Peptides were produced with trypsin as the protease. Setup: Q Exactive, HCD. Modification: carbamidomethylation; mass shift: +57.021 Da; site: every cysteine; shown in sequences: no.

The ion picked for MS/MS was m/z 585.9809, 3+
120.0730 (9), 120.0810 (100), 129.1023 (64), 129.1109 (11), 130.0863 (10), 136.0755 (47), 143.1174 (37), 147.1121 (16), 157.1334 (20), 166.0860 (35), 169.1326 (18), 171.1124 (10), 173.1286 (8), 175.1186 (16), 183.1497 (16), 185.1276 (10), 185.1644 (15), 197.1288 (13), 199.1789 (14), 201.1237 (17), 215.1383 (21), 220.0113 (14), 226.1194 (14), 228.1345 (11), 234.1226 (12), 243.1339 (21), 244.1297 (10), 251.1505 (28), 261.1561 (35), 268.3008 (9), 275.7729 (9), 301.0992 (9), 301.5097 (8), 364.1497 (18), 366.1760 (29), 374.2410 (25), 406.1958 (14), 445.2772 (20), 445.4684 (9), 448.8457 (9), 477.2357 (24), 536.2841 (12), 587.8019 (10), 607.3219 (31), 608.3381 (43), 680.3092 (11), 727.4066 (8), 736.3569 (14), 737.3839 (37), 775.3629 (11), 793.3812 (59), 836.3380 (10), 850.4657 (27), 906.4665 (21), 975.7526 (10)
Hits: {"LHDLGAEGIIEYALNK": "confident"}
Mods: none
Molecular formula: C79H126N20O25
Monoisotopic mass: 1754.9203 Da
Mass error: +0.3 ppm
Cleavages seen: 13 of 15
Peak annotations: 129.1023 y1-H2O, 130.0863 y1-NH3, 136.0755 immonium Y, 143.1174 LG-CO internal, 147.1121 y1, 157.1334 AL-CO internal, 171.1124 LG internal, 185.1276 AL internal, 215.1383 IE-CO internal, 228.1345 LN internal, 243.1339 IE internal, 244.1297 y2-NH3, 251.1505 b2, 261.1561 y2, 364.1497 EYA internal, 366.1760 b3, 374.2410 y3, 406.1958 IEY internal, 445.2772 y4, 477.2357 IEYA internal, 536.2841 b5, 607.3219 b6, 608.3381 y5, 736.3569 b7, 737.3839 y6, 775.3629 b8-H2O, 793.3812 b8, 850.4657 y7, 906.4665 b9